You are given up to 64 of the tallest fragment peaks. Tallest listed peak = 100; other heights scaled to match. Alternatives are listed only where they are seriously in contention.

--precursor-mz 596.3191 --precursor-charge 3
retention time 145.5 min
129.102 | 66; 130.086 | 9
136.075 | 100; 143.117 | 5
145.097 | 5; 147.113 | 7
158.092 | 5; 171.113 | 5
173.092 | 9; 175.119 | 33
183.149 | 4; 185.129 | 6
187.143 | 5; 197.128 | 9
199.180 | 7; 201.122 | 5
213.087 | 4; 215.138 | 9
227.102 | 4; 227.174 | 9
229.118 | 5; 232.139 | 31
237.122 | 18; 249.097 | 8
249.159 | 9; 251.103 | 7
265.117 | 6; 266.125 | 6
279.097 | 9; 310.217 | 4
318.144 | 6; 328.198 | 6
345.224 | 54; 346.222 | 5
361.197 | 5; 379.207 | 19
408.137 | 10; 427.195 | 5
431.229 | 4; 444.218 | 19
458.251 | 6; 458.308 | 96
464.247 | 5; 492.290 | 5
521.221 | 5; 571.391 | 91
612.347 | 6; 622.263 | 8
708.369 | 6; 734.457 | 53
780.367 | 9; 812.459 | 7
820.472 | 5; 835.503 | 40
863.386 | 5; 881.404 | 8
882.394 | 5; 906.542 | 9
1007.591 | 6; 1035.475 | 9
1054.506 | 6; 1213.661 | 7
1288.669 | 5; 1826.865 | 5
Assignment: MKYDEITATYLLLGR
Match probability: 98%
Calculated mass: 1785.9335 Da
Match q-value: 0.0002
Protein match: MAP/microtubule affinity-regulating kinase 3 (Mark3, Q03141)
Residues: 352-366
Protein's organism: Mus musculus
Precursor neutral mass: 1785.935 Da
Order not shown by the fragments: M1-I6
Assigned peaks: 136.075 is imm Y, 143.117 is LG-28 internal, 145.097 is TA-28 internal, 158.092 is y1-17, 171.113 is LG internal, 173.092 is TA internal, 175.119 is y1, 187.143 is IT-28 internal, 197.128 is IT-18 internal, 199.180 is LL-28 internal, 215.138 is IT internal, 227.174 is LL internal, 232.139 is y2, 237.122 is TY-28 internal, 251.103 is YD-28 internal, 265.117 is TY internal, 279.097 is YD internal, 328.198 is y3-17, 345.224 is y3, 408.137 is YDE internal, 458.308 is y4, 521.221 is YDEI internal, 571.391 is y5, 734.457 is y6, 780.367 is b6, 835.503 is y7, 863.386 is b7-18, 881.404 is b7, 906.542 is y8, 1007.591 is y9, 1035.475 is b9-18

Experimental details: The sample analysed here came from Mus musculus. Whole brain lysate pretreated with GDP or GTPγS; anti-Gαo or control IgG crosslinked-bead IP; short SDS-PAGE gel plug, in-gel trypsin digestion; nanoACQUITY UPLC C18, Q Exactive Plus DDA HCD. Conditions of this sample: material: whole brain lysate immunoprecipitate; treatment: anti-Gαo IP, GDP; dose: 100 µM nucleotide; extract: gel plug in-gel tryptic digest. Protease used: trypsin. The instrument was Q Exactive Plus, and the fragmentation method was HCD.